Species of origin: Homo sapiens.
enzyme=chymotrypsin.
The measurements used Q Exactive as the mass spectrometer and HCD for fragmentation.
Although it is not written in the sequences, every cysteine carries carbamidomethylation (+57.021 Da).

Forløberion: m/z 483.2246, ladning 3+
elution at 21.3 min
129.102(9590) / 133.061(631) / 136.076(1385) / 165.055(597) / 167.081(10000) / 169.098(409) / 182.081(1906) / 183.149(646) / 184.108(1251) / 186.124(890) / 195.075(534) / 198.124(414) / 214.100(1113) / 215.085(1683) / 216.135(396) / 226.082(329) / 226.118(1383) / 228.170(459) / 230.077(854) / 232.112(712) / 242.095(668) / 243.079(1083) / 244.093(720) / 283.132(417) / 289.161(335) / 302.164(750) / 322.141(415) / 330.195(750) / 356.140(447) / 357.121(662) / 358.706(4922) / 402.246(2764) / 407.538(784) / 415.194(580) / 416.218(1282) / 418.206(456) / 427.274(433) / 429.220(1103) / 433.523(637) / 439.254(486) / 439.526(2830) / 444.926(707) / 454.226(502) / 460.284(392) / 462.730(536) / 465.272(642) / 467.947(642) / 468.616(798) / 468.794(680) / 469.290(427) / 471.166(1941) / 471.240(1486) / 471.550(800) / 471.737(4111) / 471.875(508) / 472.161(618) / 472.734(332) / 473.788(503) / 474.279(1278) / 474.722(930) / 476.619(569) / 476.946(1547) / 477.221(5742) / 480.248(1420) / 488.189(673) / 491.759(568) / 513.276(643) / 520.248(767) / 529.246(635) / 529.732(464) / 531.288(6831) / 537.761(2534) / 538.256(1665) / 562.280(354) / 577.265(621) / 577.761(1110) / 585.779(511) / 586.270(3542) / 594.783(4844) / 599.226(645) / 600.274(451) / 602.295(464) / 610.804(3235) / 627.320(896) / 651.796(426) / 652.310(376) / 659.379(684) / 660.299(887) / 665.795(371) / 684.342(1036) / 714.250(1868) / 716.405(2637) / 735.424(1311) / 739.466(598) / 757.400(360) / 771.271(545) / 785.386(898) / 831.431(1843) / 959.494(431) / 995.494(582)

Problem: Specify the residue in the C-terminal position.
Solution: L/I, that is, leucine or isoleucine.

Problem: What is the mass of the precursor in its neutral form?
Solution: Evaluating 3 × (m/z − 1.00728) gives 1446.652 Da.

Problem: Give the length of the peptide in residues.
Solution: A total of 12 residues.

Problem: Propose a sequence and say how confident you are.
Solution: QMNDQDGKENRL (very strong)

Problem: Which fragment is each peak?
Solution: int(GK) (186.124) | int(ND) (230.077) | a2 (232.112) | b2-H2O (242.095) | b2-NH3 (243.079) | int(DQ) (244.093) | y5²⁺ (330.195) | b3-H2O (356.140) | b3-NH3 (357.121) | y6²⁺ (358.706) | y3 (402.246) | y7²⁺ (416.218) | b4-H2O (471.166) | y8-H2O²⁺ (471.240) | y8-NH3²⁺ (471.737) | precursor-H2O³⁺ (477.221) | y8²⁺ (480.248) | y4-H2O (513.276) | y9-NH3²⁺ (529.246) | y4 (531.288) | y9²⁺ (537.761) | y10-H2O²⁺ (585.779) | y10-NH3²⁺ (586.270) | y10²⁺ (594.783) | b5-H2O (599.226) | y11-NH3²⁺ (651.796) | y5 (659.379) | y11²⁺ (660.299) | b6-H2O (714.250) | y6 (716.405) | b7-H2O (771.271) | y7 (831.431) | y8 (959.494)

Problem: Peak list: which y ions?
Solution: y3, y4, y5, y6, y7, y8, y9, y10 and y11.